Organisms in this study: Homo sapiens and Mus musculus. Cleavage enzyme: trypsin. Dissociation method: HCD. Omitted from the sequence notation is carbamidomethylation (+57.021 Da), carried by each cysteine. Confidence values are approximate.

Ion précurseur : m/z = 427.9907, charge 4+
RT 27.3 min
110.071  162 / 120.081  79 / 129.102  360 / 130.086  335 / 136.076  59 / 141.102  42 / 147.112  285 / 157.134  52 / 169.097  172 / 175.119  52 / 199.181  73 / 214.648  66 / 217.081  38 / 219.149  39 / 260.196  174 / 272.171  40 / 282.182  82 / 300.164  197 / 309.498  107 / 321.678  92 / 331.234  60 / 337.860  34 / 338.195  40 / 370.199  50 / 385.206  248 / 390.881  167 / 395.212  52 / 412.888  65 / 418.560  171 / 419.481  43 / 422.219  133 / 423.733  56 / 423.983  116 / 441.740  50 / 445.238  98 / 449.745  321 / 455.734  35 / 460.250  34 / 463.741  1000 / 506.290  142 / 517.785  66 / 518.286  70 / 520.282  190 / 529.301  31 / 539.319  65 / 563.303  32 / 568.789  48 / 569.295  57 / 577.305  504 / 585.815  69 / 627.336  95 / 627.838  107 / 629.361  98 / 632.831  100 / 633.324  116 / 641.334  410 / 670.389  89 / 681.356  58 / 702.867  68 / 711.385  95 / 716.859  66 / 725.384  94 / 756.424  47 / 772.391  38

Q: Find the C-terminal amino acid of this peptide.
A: Lysine (K)

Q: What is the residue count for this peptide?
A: 14 residues.

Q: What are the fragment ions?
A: 110.071 = Imm-H | 120.081 = Imm-F | 129.102 = y1-H2O | 130.086 = y1-NH3 | 141.102 = int(PA-CO) | 147.112 = y1 | 169.097 = int(PA) | 214.648 = y4++ | 260.196 = y2 | 282.182 = int(PAL) | 309.498 = b7+++ | 321.678 = b5++ | 331.234 = y3 | 385.206 = b3 | 395.212 = b6++ | 423.733 = p-NH3++++ | 460.250 = b11+++ | 463.741 = b7++ | 518.286 = y13+++ | 520.282 = b8++ | 539.319 = y5-NH3 | 568.789 = b9-NH3++ | 569.295 = b9-NH3++ M+1 | 577.305 = b9++ | 641.334 = b10++ | 670.389 = y6 | 681.356 = b11-NH3++ | 716.859 = b12-NH3++ | 725.384 = b12++ | 772.391 = b6-NH3

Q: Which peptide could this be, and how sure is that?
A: RMPTRFHINQPALK - secure

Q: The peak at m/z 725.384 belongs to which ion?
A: The ion observed at m/z 725.384 is b12++. It represents the first 12 residues (RMPTRFHINQPA), charge 2+.